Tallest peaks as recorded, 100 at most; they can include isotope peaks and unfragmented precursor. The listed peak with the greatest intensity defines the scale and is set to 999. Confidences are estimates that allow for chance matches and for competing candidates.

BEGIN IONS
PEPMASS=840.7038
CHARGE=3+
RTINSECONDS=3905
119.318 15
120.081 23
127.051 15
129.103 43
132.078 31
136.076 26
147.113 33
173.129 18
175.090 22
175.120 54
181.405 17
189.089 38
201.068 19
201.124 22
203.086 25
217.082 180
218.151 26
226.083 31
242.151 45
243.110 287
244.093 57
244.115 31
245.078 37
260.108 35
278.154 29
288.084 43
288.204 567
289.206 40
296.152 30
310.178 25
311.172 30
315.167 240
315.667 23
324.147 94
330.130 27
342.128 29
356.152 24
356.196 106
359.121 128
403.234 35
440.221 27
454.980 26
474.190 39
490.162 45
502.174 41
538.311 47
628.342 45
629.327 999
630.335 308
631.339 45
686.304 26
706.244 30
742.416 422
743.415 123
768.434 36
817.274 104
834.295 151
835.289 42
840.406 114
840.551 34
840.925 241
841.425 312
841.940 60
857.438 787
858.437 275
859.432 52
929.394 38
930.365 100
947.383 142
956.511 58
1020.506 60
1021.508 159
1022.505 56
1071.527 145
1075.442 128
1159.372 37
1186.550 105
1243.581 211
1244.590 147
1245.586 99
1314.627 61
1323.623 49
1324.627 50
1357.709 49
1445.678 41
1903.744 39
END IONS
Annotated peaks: y1 (175.120), y2 (288.204), y3 (403.234), y5 (629.327), y5++ (315.167), y6 (742.416), y7 (857.438), y8 (956.511), y9 (1071.527), y10 (1186.550), y11 (1243.581), y12 (1314.627), y13 (1445.678), b2 (217.082), b6 (706.244), b7 (834.295), b8 (947.383), b9 (1075.442), b7-NH3 (817.274), b8-NH3 (930.365), a2 (189.089), MA-CO internal (175.090), MA internal (203.086), EN-H2O internal (226.083), QI internal (242.151), NQ internal (243.110), EN internal (244.093), DE internal (245.078), QM internal (260.108), GDD internal (288.084), DDV internal (330.130), NQI internal (356.196), DEN internal (359.121), MDEN internal (490.162), NQ internal isotope (244.115), y2 isotope (289.206), y5++ isotope (315.667), y5 isotope (630.335), y5 2nd isotope (631.339), y6 isotope (743.415), y7 isotope (858.437), y7 2nd isotope (859.432), y11 isotope (1244.590), y11 2nd isotope (1245.586)
Matches: {"SEMDENQIQMAGDDVDLPEDLR": "confident, 99%"}
Modified residues: none | Chemical formula: C101H162N28O43S2 | Calculated monoisotopic mass: 2519.0792 Da | Precursor error: +4.1 ppm | Share of listed intensity explained: 75% | Bond coverage: 16 of 21 | Protein match: Complexin-4 (CPLX4, Q7Z7G2) | Location: 86-107 | Organism: Homo sapiens | Neutral mass: 2519.090 Da | Order not shown by the fragments: S1-E2, M3-N6, P18-E19

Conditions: Organism of origin: Homo sapiens. Proteins were cut into peptides with trypsin. MS/MS fragmentation: HCD.